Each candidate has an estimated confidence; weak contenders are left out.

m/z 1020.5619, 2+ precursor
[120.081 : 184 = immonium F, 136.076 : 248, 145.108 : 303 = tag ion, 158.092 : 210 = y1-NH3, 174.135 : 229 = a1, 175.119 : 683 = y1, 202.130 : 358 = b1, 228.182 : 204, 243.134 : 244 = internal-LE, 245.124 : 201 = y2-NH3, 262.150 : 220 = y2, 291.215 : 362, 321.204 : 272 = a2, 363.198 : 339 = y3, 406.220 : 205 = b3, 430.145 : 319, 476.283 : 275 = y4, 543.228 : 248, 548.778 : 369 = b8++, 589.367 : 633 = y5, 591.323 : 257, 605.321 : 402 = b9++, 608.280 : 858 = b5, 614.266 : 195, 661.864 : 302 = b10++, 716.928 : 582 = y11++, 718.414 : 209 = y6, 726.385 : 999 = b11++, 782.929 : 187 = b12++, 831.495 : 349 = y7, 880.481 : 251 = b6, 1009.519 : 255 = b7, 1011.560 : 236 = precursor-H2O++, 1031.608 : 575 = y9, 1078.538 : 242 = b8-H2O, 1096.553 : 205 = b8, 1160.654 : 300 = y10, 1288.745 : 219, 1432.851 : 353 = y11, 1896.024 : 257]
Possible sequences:
1. [iTRAQ4plex]-GFGSDK[iTRAQ4plex]ESILELITSR | firm
Monoisotopic mass: 2039.1143 Da
Precursor error: -2.5 ppm
Bonds covered: 13 of 15
Stretches of unproven order: F2-G3, S4-D5

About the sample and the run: Species: Mus musculus. Sample details: material: sperm; itraq mix: Cmtm4 knockout and wild type. The proteins had been digested by trypsin. These spectra were measured on Q Exactive.